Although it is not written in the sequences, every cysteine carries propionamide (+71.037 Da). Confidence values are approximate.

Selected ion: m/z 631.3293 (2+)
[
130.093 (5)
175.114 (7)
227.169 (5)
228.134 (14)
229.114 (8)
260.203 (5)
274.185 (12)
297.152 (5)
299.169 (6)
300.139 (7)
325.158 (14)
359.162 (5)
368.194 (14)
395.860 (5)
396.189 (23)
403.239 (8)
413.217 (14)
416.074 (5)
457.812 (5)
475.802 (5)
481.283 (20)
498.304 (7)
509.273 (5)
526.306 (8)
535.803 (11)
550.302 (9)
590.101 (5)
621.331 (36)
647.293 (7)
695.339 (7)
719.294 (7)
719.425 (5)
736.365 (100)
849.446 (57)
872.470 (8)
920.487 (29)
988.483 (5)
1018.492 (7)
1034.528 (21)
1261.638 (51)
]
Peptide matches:
1) GGLNAIDAFEVR (prob. 0.99)
Elemental formula: C55H88N16O18
Mass error: -1.7 ppm
Backbone bonds with an ion: 7 of 11
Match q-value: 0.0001
Residues the ladder does not order: G1-L3, F9-E10, V11-R12
What each peak is: 274.185 y2+, 550.302 y4+, 621.331 y5+, 736.365 y6+, 849.446 y7+, 920.487 y8+, 1034.528 y9+, 228.134 b3+, 413.217 b5+, 526.306 b6+, 988.483 b10+, 396.189 b5-NH3+, 509.273 b6-NH3+, 695.339 b8-NH3+, 498.304 a6+, 299.169 LNA internal

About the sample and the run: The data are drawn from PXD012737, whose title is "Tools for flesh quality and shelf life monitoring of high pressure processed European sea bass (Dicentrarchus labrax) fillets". Species sampled: Dicentrarchus labrax. The sample: run type: pooled QC. Cleaved with trypsin. The data come from TripleTOF 5600.